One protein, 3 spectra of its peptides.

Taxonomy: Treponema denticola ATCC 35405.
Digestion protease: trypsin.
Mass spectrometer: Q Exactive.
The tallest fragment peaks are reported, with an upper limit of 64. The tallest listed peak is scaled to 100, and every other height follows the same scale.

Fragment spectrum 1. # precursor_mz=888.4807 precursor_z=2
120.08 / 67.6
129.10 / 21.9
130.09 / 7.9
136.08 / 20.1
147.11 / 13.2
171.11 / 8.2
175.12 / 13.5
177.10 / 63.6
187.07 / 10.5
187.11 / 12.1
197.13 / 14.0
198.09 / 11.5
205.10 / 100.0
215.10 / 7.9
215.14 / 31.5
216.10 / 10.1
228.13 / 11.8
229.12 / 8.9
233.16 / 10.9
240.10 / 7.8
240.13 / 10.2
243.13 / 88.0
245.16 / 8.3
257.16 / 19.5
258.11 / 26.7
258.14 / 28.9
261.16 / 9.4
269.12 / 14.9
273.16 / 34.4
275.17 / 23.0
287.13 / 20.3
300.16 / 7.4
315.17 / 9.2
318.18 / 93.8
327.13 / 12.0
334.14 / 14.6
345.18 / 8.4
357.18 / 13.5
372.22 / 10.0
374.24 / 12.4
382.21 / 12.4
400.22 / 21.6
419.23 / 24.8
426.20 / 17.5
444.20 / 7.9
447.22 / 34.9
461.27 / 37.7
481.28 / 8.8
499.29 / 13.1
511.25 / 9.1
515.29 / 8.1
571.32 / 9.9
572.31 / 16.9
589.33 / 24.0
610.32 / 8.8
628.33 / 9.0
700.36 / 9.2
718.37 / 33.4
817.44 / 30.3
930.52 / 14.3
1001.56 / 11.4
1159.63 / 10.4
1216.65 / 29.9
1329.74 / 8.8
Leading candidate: GFLEIGGTAIVEQSVQK
Conf.: near certain
Alternative assignments: -
Fragment annotation:
* 205.10 = b2
* 318.18 = b3
* 243.13 = int. LE
* 120.08 = immonium F
* 177.10 = a2
* 461.27 = y4
* 447.22 = b4
* 718.37 = y6
* 215.14 = int. LE-CO
* 817.44 = y7
* 1216.65 = y12
* 258.14 = y2-NH3
* 258.11 = int. EQ
* 419.23 = a4
* 589.33 = y5
* 275.17 = y2
* 129.10 = y1-H2O
* 287.13 = int. GGTA
* 257.16 = y2-H2O
* 572.31 = y5-NH3
* 930.52 = y8
* 357.18 = int. VEQ
* 147.11 = y1
* 374.24 = y3
* 187.11 = int. SV
* 228.13 = int. VQ
* 198.09 = int. QS-H2O
* 1001.56 = y9
* 233.16 = int. FL-CO
* 1159.63 = y11
* 216.10 = int. QS
* 571.32 = y5-H2O
* 261.16 = int. FL
* 315.17 = int. QSV
* 700.36 = y6-H2O
* 229.12 = int. VE
* 1329.74 = y13
* 171.11 = int. IG
* 130.09 = y1-NH3
* 240.10 = int. EQ-H2O
* 300.16 = int. EIG

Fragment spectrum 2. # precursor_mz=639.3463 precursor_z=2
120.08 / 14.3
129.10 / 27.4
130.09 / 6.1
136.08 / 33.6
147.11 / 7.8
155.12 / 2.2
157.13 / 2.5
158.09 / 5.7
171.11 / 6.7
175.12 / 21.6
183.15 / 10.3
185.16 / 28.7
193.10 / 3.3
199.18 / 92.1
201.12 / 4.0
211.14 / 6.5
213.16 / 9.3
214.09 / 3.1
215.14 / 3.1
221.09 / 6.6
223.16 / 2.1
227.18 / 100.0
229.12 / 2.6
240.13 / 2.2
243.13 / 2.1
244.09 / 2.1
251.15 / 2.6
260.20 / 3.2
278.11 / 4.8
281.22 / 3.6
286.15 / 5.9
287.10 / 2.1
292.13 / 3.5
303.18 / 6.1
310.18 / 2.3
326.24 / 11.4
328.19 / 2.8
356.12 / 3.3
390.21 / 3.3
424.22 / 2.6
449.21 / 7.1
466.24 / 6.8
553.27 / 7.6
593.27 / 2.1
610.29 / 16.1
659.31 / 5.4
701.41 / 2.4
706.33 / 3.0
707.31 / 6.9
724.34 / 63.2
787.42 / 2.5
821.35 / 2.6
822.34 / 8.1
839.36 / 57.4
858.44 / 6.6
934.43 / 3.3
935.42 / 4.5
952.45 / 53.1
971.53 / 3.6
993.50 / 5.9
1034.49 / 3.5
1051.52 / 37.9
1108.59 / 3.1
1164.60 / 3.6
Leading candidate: LLVIDNGSYGAR
Conf.: near certain
Alternative assignments: -
Fragment annotation:
* 227.18 = b2
* 199.18 = a2
* 724.34 = y7
* 839.36 = y8
* 952.45 = y9
* 1051.52 = y10
* 136.08 = immonium Y
* 185.16 = int. LV-CO
* 175.12 = y1
* 610.29 = y6
* 326.24 = b3
* 213.16 = int. LV
* 822.34 = y8-NH3
* 553.27 = y5
* 449.21 = y4-NH3
* 707.31 = y7-NH3
* 466.24 = y4
* 221.09 = int. YG
* 303.18 = y3
* 286.15 = y3-NH3
* 158.09 = y1-NH3
* 935.42 = y9-NH3
* 201.12 = int. ID-CO
* 1164.60 = y11
* 292.13 = int. YGA
* 1034.49 = y10-NH3
* 193.10 = int. YG-CO
* 934.43 = y9-H2O
* 706.33 = y7-H2O
* 328.19 = int. VID
* 821.35 = y8-H2O
* 229.12 = int. ID
* 287.10 = int. DNG
* 593.27 = y6-NH3

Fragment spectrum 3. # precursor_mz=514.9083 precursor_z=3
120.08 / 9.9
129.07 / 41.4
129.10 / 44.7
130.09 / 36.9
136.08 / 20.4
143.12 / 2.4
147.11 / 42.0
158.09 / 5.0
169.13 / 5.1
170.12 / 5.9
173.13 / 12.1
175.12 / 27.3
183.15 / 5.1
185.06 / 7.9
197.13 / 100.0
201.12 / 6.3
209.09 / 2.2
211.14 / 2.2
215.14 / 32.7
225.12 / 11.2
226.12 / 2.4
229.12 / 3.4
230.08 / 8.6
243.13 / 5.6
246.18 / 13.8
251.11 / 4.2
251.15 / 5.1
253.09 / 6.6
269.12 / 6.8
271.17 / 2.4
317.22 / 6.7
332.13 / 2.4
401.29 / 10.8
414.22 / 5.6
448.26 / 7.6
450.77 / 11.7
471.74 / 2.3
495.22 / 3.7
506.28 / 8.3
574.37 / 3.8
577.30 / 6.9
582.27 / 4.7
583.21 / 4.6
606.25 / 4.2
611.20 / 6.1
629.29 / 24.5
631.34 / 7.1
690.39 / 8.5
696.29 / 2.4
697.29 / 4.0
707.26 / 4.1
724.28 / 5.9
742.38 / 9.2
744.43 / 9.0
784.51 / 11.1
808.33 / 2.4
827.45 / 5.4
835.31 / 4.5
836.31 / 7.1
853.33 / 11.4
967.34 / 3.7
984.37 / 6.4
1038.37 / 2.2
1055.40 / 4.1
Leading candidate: EIDNEDHLEMAVK
Conf.: near certain
Alternative assignments: -
Fragment annotation:
* 129.10 = y1-H2O
* 147.11 = y1
* 130.09 = y1-NH3
* 215.14 = a2
* 246.18 = y2
* 853.33 = b7
* 225.12 = b2-H2O
* 690.39 = y6
* 448.26 = y4
* 836.31 = b7-NH3
* 577.30 = y5
* 317.22 = y3
* 414.22 = y7(2+)
* 243.13 = b2
* 827.45 = y7
* 835.31 = b7-H2O
* 495.22 = int. EDHL
* 332.13 = int. EMA
* 471.74 = y8(2+)

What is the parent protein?
Bifunctional 2-aminoethylphosphonate cytidylyltransferase/aminotransferase (pntC, Q73MU2).

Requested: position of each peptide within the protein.
GFLEIGGTAIVEQSVQK (26-42), EIDNEDHLEMAVK (220-232), LLVIDNGSYGAR (332-343).

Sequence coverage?
Coverage 7% (42/616 residues).